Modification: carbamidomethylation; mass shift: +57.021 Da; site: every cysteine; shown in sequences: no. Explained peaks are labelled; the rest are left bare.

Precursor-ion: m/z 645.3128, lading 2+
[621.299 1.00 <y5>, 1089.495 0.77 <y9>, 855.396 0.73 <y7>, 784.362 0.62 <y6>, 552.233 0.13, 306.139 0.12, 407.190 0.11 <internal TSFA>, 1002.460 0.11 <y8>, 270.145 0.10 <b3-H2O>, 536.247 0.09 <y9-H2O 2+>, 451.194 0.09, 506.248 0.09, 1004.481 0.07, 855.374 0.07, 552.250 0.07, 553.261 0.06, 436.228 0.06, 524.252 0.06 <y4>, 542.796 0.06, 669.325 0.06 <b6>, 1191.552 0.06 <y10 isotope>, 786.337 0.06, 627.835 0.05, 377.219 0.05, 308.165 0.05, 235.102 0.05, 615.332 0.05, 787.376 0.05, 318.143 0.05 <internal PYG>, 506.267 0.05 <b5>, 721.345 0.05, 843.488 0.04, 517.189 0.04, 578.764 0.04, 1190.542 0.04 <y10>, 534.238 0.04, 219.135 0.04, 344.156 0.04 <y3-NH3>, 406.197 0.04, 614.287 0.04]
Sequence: VTSFAYPYGER
Chance of being right: 99%
Not ruled out: none close
Mods: none | Chemical formula: C60H84N14O18 | Mass error: +1.7 ppm | Backbone bonds with an ion: 7 of 10 | Protein match: Polysaccharide deacetylase (BKM63_16045, A0A1J7BNY8) | Neutral mass: 1288.611 Da | Stretches of unproven order: Y8-R11

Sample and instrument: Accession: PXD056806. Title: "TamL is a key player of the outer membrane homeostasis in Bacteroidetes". Species sampled: Flavobacterium johnsoniae. The proteins had been digested by trypsin. The mass spectrometer was timsTOF Pro.